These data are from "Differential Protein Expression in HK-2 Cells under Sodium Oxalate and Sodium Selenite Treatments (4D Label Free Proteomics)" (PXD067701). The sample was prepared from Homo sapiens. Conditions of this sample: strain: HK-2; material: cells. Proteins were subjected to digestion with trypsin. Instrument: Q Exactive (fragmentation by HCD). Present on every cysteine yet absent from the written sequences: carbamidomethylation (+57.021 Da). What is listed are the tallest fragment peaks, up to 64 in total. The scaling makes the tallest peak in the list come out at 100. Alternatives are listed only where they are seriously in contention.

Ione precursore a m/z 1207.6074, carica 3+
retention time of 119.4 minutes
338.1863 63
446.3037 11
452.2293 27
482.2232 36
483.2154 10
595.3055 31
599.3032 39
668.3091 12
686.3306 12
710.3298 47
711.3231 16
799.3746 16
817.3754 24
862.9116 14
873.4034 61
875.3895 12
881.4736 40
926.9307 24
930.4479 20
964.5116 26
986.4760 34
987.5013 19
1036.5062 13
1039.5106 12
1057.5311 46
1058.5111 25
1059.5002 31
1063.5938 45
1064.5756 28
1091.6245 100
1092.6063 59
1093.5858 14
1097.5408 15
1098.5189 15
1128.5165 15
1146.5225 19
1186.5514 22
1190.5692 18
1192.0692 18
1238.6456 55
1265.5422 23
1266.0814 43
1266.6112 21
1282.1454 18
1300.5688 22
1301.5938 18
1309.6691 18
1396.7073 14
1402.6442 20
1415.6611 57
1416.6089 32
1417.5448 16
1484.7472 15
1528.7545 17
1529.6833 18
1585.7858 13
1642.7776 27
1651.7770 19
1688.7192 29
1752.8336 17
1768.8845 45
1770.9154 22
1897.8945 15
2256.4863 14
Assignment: SHLNFSMLESPALHCQPSTSSAFPIGSSGFSLVK - strong, 90%
Modified residues: only the fixed ones
Calculated mass: 3619.7439 Da
Precursor mass error: +15.6 ppm
Backbone bonds with an ion: 15 of 33
Species: Homo sapiens
Stretches of unproven order: S1-L3, P11-L13, H14-C15, P17-A22, P24-I25, G26-F30, S31-K34
Peak labels: b(3) = 338.19, y(4) = 446.30, b(4) = 452.23, int(ALHC) = 482.22, b(5) = 599.30, b(6)-H2O = 668.31, b(6) = 686.33, b(7)-H2O = 799.37, b(7) = 817.38, b(15)^2+ = 862.91, y(9) = 881.47, b(16)^2+ = 926.93, b(8) = 930.45, b(9) = 1059.50, y(11) = 1091.62, y(21)^2+ = 1097.54, b(10)-H2O = 1128.52, b(10) = 1146.52, b(22)^2+ = 1192.07, y(18) = 1768.88